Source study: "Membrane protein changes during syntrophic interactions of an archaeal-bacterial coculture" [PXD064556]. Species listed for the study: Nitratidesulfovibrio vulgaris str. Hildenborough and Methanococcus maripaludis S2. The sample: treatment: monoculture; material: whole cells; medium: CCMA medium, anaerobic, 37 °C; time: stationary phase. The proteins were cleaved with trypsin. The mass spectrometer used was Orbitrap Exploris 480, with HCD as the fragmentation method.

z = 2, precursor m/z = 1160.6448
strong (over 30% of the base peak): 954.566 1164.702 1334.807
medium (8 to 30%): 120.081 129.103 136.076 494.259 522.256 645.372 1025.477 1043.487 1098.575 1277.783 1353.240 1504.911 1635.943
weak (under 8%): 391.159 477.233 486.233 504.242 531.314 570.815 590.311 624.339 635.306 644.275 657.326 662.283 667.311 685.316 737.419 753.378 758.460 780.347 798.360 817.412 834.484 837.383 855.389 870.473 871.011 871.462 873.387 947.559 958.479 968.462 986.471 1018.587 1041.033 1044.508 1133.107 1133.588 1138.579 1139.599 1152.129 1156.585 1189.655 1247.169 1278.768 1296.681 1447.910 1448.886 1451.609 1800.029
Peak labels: [(129.103, "y1-H2O"), (136.076, "Y immonium"), (391.159, "b4-H2O"), (494.259, "a5"), (504.242, "b5-H2O"), (522.256, "b5"), (531.314, "y5"), (624.339, "int. PVLNAE"), (657.326, "a6"), (667.311, "b6-H2O"), (685.316, "b6"), (798.360, "b7-H2O"), (873.387, "b8"), (947.559, "y18-H2O^2+"), (954.566, "y9"), (968.462, "b9-H2O"), (986.471, "b9"), (1025.477, "b10-H2O"), (1043.487, "b10"), (1138.579, "b11-H2O"), (1152.129, "precursor-NH3^2+"), (1156.585, "b11"), (1164.702, "y11"), (1277.783, "y12"), (1334.807, "y13"), (1447.910, "y14"), (1504.911, "y15"), (1635.943, "y16")]
Suggested sequence: YGSTLYMGIGIPIPVLNAEIAK (confidence 0.90)
Modifications: none; Molecular formula: C108H174N24O30S; Bonds covered: 9 of 21; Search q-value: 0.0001; Measured neutral mass: 2319.275 Da; Order not fixed by the main ion series: Y1-L5, P12-I13, P14-N17, A18-K22